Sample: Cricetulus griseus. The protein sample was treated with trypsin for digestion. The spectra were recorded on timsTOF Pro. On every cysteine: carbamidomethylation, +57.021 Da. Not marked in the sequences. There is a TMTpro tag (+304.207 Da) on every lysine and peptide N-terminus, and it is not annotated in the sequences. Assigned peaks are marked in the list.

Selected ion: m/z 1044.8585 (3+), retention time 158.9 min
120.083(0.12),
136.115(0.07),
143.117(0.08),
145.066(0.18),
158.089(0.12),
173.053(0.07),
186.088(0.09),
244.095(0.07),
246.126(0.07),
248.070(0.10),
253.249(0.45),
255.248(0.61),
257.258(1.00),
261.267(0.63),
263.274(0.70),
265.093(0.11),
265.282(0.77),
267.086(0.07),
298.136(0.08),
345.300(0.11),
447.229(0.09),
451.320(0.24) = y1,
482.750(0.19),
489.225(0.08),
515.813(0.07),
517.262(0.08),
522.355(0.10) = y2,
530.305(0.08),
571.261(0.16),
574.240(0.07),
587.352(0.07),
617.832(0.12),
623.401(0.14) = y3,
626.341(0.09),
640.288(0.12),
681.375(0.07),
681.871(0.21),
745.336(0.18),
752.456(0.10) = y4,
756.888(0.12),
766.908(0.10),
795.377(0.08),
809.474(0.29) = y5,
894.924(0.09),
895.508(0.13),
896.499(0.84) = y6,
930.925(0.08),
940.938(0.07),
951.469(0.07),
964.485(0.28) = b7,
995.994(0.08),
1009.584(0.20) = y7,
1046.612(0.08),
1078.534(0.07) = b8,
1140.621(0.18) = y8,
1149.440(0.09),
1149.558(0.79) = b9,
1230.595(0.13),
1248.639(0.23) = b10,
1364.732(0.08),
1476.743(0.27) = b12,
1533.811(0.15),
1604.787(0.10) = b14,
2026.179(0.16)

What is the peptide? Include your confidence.
AESSDVANAVLDGADCIMLSGETAK - near certain

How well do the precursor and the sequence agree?
Using the theoretical m/z of 1044.8610, one obtains an error of -2.4 ppm.

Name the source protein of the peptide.
Pyruvate kinase (H671_4g13041, A0A098KXC0), residues 476 to 500 (not unique: other genes encoding it, 2).